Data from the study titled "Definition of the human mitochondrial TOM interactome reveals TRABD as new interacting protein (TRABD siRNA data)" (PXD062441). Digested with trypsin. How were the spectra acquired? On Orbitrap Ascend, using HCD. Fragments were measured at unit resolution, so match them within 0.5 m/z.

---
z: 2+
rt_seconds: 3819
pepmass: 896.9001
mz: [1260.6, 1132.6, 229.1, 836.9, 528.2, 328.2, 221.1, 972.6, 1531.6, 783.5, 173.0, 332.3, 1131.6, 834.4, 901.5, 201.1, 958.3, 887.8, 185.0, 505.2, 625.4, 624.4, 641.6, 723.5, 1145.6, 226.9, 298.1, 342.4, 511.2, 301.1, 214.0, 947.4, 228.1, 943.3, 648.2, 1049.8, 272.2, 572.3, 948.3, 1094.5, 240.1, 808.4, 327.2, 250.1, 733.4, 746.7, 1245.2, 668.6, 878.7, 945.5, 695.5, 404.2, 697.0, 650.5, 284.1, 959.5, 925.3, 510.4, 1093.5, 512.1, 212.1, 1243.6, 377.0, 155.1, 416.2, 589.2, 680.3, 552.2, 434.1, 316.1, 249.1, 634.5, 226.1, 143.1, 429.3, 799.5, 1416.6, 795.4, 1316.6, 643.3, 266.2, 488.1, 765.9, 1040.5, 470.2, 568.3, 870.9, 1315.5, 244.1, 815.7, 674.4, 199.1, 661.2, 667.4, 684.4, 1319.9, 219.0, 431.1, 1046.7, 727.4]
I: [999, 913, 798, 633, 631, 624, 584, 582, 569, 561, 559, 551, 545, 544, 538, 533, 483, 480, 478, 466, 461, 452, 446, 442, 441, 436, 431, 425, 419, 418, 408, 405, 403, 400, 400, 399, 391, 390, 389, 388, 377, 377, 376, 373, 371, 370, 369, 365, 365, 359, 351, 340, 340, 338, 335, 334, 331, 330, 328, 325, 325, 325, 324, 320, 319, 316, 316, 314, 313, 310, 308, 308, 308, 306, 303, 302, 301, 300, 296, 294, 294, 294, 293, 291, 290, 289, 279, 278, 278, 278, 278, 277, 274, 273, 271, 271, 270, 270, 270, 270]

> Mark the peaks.
y(1) +K[Label:13C(6)15N(2)] 155.1
y(2) +E 284.1
y(5) +ELV 625.4
y(7) +FE 901.5
y(8) +A 972.6
y(9) +C[Carbamidomethyl] 1132.6
y(10) +Q 1260.6
y(12) +GV 1416.6
b(3) +TC[Carbamidomethyl]D 377.0
b(4) +G 434.1
b(6) +VQ 661.2
y(2)-18 266.2
b(2)-18 244.1
b(6)-18 643.3
precursor-18^2+ 887.8

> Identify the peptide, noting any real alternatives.
TC[Carbamidomethyl]DGVQC[Carbamidomethyl]AFEELVEK[Label:13C(6)15N(2)]
How sure: 99%
Lower-ranked matches: none found

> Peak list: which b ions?
b3, b4 and b6.

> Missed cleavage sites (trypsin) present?
Missed cleavages: none.

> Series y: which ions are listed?
y1, y2, y5, y7, y8, y9, y10 and y12.